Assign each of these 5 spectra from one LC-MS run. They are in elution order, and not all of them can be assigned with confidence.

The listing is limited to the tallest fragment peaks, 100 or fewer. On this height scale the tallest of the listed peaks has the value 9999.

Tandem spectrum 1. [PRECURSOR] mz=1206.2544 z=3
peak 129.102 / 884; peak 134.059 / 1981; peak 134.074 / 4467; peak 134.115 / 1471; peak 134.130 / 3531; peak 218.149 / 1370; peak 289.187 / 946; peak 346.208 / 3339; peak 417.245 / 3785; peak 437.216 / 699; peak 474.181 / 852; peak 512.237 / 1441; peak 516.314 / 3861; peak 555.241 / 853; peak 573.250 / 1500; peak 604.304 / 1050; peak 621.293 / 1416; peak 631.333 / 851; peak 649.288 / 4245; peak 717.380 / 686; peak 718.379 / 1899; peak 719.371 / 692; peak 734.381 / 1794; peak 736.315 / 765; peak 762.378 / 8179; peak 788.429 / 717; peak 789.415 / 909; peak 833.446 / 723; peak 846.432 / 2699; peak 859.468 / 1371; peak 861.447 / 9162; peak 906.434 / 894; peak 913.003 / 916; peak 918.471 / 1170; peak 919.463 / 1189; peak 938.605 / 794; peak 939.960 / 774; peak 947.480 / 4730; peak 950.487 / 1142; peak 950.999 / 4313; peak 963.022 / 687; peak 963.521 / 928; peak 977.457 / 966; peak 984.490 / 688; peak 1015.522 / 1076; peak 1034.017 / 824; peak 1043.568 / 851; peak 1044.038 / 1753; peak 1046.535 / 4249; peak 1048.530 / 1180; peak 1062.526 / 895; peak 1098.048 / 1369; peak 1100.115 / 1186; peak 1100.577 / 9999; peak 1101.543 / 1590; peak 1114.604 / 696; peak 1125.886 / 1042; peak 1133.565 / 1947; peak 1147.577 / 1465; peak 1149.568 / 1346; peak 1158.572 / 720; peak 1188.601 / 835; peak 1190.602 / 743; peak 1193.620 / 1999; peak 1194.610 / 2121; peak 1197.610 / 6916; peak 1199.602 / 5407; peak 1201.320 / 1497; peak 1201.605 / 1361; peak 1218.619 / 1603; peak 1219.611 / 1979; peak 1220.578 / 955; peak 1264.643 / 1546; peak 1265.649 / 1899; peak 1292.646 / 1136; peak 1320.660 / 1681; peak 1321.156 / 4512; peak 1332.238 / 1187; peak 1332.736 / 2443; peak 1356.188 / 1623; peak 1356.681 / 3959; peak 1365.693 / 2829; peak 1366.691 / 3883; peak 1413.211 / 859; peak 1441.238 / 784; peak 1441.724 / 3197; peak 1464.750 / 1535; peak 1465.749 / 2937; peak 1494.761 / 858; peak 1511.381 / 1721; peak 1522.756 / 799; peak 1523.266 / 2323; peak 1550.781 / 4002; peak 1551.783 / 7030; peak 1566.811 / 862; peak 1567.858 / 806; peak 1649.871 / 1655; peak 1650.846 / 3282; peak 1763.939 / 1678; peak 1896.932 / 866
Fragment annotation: 129.102 y1-18, 474.181 b5, 555.241 b6-18, 573.250 b6, 604.304 y6, 717.380 y7, 736.315 b7, 788.429 y8, 859.468 y9, 906.434 b9, 963.022 y19^2, 963.521 y19^2 iso1, 977.457 b10, 1043.568 y11, 1114.604 y12, 1190.602 y23-17^2, 1320.660 y26^2, 1321.156 y26^2 iso1, 1356.188 y27^2, 1356.681 y27^2 iso1, 1441.238 y29^2, 1522.756 y30^2, 1523.266 y30^2 iso1
Shortlist:
* ASGEEVYGLAGGEPEMDTPENIKQAAIAALNNGATK | 90%
Formula: C153H246N42O57S
Intensity explained: 15%

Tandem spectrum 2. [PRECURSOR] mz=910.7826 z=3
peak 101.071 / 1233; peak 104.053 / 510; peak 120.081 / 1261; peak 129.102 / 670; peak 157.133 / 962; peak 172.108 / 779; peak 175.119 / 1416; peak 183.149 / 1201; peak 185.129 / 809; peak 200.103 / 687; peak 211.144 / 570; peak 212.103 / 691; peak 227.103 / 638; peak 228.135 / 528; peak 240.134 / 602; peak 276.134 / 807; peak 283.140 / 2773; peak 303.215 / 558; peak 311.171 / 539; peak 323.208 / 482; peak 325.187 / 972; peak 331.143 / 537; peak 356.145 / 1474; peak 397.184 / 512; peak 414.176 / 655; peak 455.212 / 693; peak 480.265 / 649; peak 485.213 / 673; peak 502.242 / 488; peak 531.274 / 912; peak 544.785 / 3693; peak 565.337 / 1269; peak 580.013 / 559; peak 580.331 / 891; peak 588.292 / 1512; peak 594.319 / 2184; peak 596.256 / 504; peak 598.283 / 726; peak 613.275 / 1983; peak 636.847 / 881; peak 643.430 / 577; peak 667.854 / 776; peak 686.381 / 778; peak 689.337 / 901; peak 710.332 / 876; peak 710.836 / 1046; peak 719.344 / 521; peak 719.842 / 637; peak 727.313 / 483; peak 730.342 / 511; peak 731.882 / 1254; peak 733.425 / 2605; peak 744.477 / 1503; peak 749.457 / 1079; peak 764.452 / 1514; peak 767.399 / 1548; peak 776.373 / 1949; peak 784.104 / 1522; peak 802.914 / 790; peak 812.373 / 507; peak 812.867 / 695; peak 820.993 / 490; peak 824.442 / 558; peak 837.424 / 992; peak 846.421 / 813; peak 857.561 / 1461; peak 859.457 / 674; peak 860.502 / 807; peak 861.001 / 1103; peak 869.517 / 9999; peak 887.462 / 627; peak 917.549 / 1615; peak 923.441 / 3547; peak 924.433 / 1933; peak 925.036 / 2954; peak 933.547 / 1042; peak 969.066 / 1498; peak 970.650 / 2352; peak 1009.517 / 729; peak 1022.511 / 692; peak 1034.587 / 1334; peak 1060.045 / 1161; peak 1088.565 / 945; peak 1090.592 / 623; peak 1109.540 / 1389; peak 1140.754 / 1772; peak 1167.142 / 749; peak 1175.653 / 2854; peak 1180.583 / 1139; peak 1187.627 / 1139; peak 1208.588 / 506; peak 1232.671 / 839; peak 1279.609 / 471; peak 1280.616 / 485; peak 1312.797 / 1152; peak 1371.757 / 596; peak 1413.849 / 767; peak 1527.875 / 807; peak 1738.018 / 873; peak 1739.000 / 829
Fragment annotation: 101.071 imm. Q, 104.053 imm. M, 120.081 imm. F, 175.119 y1, 531.274 y5, 588.292 y6, 689.337 y7, 710.332 b13-18^2, 710.836 b13-17^2, 719.344 b13^2, 719.842 b13^2 iso1, 776.373 y8, 923.441 y9, 1022.511 y10, 1109.540 y11, 1180.583 y12, 1208.588 b10, 1279.609 b11, 1280.616 b11 iso1
Shortlist:
* SPDFRNYQSLATGLASVFSTGPMAGR | 90%
Formula: C119H184N34O38S
Intensity explained: 18%

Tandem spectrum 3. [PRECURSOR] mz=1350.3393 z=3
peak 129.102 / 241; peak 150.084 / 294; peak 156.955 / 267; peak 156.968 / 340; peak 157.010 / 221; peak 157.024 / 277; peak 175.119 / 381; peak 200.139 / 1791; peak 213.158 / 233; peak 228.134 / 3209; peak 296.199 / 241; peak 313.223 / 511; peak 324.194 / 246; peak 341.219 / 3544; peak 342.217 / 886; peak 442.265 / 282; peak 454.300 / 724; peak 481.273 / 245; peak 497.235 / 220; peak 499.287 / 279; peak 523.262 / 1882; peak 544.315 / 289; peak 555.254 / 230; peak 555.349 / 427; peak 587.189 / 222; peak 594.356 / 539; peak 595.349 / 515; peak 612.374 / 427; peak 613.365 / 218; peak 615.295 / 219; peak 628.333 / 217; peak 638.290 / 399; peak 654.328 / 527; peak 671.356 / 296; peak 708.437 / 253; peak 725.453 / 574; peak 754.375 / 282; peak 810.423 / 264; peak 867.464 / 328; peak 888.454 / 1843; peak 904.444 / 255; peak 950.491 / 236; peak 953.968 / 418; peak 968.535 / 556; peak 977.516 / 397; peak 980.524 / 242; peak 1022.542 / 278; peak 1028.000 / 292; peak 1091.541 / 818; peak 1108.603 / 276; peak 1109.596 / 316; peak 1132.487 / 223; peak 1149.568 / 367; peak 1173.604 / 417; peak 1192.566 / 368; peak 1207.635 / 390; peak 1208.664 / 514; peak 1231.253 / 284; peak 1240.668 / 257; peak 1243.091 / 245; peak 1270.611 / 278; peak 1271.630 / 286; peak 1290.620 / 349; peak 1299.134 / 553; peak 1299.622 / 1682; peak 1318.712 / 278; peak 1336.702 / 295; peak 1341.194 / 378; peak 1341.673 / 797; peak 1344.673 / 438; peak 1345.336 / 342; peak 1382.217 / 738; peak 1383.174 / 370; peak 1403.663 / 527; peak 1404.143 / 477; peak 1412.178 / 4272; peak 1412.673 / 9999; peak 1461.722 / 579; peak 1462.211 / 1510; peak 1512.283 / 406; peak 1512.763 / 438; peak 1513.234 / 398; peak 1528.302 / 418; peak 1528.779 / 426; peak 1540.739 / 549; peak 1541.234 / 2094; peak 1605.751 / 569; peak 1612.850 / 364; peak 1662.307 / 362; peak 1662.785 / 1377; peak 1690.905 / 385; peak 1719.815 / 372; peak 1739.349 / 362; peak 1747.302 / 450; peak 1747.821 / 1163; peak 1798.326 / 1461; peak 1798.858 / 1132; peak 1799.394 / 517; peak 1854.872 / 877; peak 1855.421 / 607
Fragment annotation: 175.119 y1, 200.139 a2, 228.134 b2, 313.223 a3, 324.194 b3-17, 341.219 b3, 454.300 b4, 523.262 y4, 555.349 b5, 594.356 b6-18, 595.349 b6-17, 612.374 b6, 638.290 y5, 654.328 y11^2, 708.437 b7-17, 725.453 b7, 754.375 int. PEELRE, 888.454 y15^2, 904.444 y8-17, 953.968 y16^2, 968.535 b9, 1022.542 y9, 1091.541 y18^2, 1108.603 b11-18, 1109.596 b11-17, 1192.566 y20^2, 1208.664 b12-17, 1270.611 y22^2, 1290.620 y11-17, 1299.134 y23^2, 1403.663 y25-17^2, 1412.178 y25^2, 1412.673 y25^2 iso1, 1461.722 y26^2, 1540.739 y28^2, 1541.234 y28^2 iso1, 1662.307 y30^2, 1747.302 y32^2
Shortlist:
* NLILTGLNEGTVPEGGVSDQFMPEELRETLGIDSFNR as its M+1 isotope | 90%
Formula: C175H279N47O61S
Intensity explained: 59%

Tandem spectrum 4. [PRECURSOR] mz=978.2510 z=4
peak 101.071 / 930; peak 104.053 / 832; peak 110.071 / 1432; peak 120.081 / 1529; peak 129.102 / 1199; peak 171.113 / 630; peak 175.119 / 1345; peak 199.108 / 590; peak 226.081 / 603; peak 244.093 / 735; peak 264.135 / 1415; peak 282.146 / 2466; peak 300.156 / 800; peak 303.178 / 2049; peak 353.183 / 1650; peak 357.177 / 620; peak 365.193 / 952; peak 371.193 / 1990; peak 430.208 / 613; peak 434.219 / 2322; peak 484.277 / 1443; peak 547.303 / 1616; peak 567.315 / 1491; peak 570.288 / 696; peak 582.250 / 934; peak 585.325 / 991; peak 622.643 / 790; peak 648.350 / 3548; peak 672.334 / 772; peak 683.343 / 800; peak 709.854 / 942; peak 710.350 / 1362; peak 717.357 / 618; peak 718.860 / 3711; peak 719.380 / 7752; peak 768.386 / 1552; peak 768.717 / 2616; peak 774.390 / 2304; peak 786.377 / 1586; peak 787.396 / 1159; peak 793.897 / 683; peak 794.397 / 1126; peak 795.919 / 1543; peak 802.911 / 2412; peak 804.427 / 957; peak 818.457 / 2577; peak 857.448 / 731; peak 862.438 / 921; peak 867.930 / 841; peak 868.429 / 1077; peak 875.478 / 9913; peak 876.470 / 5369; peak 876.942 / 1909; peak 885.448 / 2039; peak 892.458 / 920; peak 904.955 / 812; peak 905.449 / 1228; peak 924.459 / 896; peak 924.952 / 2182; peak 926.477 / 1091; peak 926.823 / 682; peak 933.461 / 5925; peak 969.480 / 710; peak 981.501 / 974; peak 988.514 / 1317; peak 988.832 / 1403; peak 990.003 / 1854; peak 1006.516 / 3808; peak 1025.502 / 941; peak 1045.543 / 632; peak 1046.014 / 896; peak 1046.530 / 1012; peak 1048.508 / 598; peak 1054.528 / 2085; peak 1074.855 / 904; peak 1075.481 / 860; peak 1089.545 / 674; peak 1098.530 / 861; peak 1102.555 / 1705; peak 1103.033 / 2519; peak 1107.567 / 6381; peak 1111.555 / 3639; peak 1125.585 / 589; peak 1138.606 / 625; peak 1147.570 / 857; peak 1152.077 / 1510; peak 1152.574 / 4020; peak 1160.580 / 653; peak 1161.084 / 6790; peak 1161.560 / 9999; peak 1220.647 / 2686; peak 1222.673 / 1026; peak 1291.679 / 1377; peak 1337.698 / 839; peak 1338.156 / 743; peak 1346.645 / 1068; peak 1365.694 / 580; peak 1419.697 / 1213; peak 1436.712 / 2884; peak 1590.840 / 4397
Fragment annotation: 101.071 imm. Q, 104.053 imm. M, 110.071 imm. H, 120.081 imm. F, 175.119 y1, 282.146 int. GIE-18, 300.156 int. GIE, 303.178 y3, 357.177 int. IEN, 430.208 int. RSDA, 434.219 y4, 547.303 y5, 648.350 y6, 710.350 b13^2, 719.380 y7, 768.717 b22^3, 794.397 b15^2, 818.457 y8, 867.930 b16^2, 868.429 b16^2 iso1, 875.478 y9, 924.952 b18^2, 981.501 b19^2, 988.514 y10-18, 1006.516 y10, 1046.014 b20^2, 1089.545 y11-18, 1103.033 b21^2, 1107.567 y11, 1152.574 b22^2, 1220.647 y12, 1291.679 y13, 1365.694 y28-18^2, 1419.697 b13
Shortlist:
* [Gln->pyro-Glu]-QVHLDELTRSDAAPAFGGIENVP[Oxidation]TTAITMGVATIMGAR | 90%
Formula: C168H273N47O56S2
Intensity explained: 42%

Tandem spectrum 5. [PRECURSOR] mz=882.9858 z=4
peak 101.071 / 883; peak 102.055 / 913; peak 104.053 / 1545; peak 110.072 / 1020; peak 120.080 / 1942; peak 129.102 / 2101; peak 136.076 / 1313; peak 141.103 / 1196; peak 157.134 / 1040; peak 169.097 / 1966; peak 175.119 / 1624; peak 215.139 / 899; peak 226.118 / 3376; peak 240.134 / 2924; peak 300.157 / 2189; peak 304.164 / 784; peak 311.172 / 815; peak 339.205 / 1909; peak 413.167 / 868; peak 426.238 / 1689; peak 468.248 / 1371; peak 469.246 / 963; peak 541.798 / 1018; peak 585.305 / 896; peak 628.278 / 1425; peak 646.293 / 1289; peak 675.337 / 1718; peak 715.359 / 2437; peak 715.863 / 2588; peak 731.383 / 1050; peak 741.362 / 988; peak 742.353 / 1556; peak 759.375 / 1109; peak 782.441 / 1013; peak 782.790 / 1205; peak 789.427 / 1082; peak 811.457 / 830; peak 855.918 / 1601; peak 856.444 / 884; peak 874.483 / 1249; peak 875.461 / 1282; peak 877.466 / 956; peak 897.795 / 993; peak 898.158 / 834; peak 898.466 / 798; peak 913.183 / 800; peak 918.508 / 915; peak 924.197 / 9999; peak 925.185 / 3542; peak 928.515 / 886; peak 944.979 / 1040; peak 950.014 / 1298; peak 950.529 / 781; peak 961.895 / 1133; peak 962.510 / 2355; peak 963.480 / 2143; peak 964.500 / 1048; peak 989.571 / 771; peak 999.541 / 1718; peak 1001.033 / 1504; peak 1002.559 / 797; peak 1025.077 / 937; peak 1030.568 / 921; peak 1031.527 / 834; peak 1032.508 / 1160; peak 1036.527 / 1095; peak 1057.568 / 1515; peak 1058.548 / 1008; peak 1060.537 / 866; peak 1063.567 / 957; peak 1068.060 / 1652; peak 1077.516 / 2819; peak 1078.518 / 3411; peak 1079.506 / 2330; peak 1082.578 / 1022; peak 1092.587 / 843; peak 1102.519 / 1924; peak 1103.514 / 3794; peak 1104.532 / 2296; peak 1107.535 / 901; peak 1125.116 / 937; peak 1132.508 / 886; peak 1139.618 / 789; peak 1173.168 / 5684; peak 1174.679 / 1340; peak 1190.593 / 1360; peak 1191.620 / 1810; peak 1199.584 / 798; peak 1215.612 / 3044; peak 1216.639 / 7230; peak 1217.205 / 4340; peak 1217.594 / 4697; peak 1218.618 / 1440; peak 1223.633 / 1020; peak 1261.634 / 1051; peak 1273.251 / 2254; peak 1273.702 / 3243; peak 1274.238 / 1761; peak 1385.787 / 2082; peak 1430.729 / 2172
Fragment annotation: 101.071 imm. Q, 102.055 imm. E, 104.053 imm. M, 110.072 imm. H, 129.102 y1-18, 157.134 a2, 300.157 b3, 339.205 int. LPQ, 426.238 int. NTLP, 628.278 b6-18, 646.293 b6, 731.383 a7, 741.362 b7-18, 742.353 b7-17, 759.375 b7, 782.441 y21^3, 811.457 y22^3, 924.197 y25^3, 961.895 y26^3, 989.571 y17^2, 1025.077 y18^2, 1173.168 y21^2, 1223.633 b23-17^2, 1385.787 y25^2
Shortlist:
* LADMNTLPQISPQAALNLVRNMAEGLLTLHRK | 60%

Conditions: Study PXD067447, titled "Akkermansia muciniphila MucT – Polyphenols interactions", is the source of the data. The sample was obtained from Akkermansia muciniphila ATCC BAA-835. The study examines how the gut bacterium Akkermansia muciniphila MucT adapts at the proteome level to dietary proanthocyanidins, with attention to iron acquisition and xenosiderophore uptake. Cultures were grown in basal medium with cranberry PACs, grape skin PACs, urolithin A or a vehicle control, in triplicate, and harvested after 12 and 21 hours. The sample: strain: MucT (ATCC BAA-835); material: cells; medium: basal medium; treatment: vehicle control; time: 21 h. Protein cleavage by trypsin. The mass spectrometer used was Orbitrap Exploris 480, with HCD as the fragmentation method.